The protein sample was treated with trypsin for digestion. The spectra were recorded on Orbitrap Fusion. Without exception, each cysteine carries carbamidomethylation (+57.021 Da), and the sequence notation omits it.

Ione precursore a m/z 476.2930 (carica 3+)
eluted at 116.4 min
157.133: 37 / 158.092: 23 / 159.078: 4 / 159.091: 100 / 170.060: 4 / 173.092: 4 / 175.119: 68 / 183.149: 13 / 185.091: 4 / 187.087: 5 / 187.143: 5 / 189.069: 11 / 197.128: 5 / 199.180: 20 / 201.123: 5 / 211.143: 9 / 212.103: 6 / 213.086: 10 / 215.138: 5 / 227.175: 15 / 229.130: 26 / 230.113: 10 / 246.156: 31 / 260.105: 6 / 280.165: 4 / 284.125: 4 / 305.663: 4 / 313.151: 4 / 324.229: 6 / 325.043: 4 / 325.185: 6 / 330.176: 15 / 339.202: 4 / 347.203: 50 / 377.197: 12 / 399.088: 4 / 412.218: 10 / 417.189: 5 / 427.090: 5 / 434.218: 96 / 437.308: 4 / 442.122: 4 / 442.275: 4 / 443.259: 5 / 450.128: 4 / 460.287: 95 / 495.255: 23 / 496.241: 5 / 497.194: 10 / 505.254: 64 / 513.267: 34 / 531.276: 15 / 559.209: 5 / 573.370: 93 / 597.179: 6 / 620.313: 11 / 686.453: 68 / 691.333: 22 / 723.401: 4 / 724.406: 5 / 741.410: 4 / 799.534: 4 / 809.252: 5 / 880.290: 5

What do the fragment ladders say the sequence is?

A neutral mass of 1425.857 Da follows from the precursor at m/z 476.2930 with charge 3+.

Starting from water plus a proton (19.018), the y series reads from the C-terminus:
y1 175.119: +156.101 = R
y2 246.156: +71.037 = A
y3 347.203: +101.047 = T
y4 460.287: +113.084 = L/I
y5 573.370: +113.083 = L/I
y6 686.453: +113.083 = L/I
y7 799.534: +113.081 = L/I
The last y ion falls 627.33 short of MH+, which corresponds to residues not identified by this step

b ladder (N-terminus first), start = proton (1.007):
b2 230.113: +229.106 = a gap that could be Q + T
b 531.276: +301.163 = residues not identified by this step
b 741.410: +210.134 = a gap that could be L/I + P

Given the precursor mass, the b ion at 531.276 and the y ion at 799.534 break bonds that are 97.06 apart: P

Combined: [229.106 Da][301.163 Da]PLLLLTAR. These steps give only the mass of each gap. Any L could be I.

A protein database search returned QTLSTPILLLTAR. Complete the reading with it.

QT accounts for the 229.106 gap (calc. 229.106).
LST accounts for the 301.163 gap (calc. 301.164).
The peptide's calculated mass is 1425.856 Da.

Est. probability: 0.99
What each peak is:
158.092	y1-NH3
173.092	int TA
175.119	y1
183.149	int PI-CO
187.143	int TL-CO
197.128	int TL-H2O
199.180	int IL-CO
201.123	int LS
211.143	int PI
212.103	b2-H2O
213.086	b2-NH3
215.138	int TL
227.175	int IL
229.130	y2-NH3
230.113	b2
246.156	y2
324.229	int PIL
325.185	b3-H2O
330.176	y3-NH3
347.203	y3
412.218	b4-H2O
437.308	int PILL
442.275	y4-H2O
443.259	y4-NH3
460.287	y4
513.267	b5-H2O
531.276	b5
573.370	y5
686.453	y6
723.401	b7-H2O
741.410	b7
799.534	y7